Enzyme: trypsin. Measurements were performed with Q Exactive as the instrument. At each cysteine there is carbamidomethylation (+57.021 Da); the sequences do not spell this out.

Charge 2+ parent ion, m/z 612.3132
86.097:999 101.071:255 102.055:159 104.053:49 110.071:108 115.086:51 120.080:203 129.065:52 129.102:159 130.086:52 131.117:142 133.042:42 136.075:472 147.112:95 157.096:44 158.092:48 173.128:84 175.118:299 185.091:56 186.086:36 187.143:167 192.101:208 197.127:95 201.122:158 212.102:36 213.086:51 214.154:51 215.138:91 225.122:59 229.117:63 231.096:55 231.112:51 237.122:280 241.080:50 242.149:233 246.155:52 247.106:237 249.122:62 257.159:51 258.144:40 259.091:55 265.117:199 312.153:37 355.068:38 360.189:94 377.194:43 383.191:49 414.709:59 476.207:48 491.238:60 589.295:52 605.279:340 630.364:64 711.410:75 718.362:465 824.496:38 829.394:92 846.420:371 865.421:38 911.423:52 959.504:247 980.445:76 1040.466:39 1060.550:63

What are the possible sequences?
YTLQINNMAR (99%)

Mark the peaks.
86.10 (imm L/I), 101.07 (imm Q), 104.05 (imm M), 136.08 (imm Y), 158.09 (y1-NH3+), 175.12 (y1+), 187.14 (int. TL-CO), 197.13 (int. TL-H2O), 214.15 (int. LQ-CO), 215.14 (int. TL), 237.12 (a2+), 242.15 (int. LQ), 246.16 (y2+), 247.11 (b2-H2O+), 265.12 (b2+), 360.19 (b3-H2O+), 377.19 (y3+), 491.24 (y4+), 605.28 (y5+), 718.36 (y6+), 829.39 (y7-NH3+), 846.42 (y7+), 959.50 (y8+), 1060.55 (y9+)

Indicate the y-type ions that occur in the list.
y1, y2, y3, y4, y5, y6, y7, y8 and y9.

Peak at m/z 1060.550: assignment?
Assignment for m/z 1060.550: y9+, i.e. the last 9 residues (TLQINNMAR), charge 1+.